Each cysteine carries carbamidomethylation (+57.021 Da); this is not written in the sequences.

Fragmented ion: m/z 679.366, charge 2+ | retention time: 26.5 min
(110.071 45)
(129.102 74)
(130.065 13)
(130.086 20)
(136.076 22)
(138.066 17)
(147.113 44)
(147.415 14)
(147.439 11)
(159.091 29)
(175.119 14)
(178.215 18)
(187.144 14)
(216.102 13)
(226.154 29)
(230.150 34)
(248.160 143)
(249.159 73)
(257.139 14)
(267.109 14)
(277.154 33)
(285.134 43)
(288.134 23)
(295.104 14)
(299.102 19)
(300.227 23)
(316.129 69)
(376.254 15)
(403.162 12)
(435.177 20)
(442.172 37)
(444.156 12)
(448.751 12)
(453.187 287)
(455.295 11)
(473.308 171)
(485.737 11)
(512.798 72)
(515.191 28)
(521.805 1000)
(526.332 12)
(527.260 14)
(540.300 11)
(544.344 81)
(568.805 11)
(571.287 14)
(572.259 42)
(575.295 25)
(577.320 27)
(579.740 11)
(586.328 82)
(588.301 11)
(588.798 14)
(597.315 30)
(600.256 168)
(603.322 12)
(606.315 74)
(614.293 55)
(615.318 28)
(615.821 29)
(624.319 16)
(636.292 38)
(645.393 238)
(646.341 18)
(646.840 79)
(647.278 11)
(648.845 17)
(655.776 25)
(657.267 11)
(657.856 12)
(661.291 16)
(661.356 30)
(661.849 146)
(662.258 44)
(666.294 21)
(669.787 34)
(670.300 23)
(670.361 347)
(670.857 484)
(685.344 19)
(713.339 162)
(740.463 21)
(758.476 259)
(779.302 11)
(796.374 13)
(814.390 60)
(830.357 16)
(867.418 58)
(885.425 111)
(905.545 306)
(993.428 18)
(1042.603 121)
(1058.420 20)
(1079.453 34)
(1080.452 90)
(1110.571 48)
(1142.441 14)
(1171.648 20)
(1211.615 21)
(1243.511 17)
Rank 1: WEHFITAPKTK (confident)
Modifications: none
Monoisotopic mass: 1356.7190 Da
Peak assignments:
ion	m/z
y1	147.113
y2	248.160
y3	376.254
y4	473.308
y5	544.344
y6	645.393
y7	758.476
y8	905.545
y9	1042.603
y9^2	521.805
y10	1171.648
y10^2	586.328
b2	316.129
b3	453.187
b4	600.256
b5	713.339
b6	814.390
b7	885.425
b9	1110.571
b10	1211.615
b10^2	606.315
y1-H2O	129.102
y1-NH3	130.086
y2-H2O	230.150
y4-H2O	455.295
y5-H2O	526.332
y7-H2O	740.463
y9-H2O^2	512.798
y10-H2O^2	577.320
b3-H2O	435.177
b6-H2O	796.374
b7-H2O	867.418
a2	288.134
a4	572.259
a5	685.344
p-H2O^2	670.361
p-NH3^2	670.857
int. PK	226.154
int. HF-CO	257.139
int. EH	267.109
int. HF	285.134
int. EHFI	527.260
Imm-H	110.071
Imm-W	159.091

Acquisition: For these spectra the fragmentation method was HCD. Source: synthetic peptides.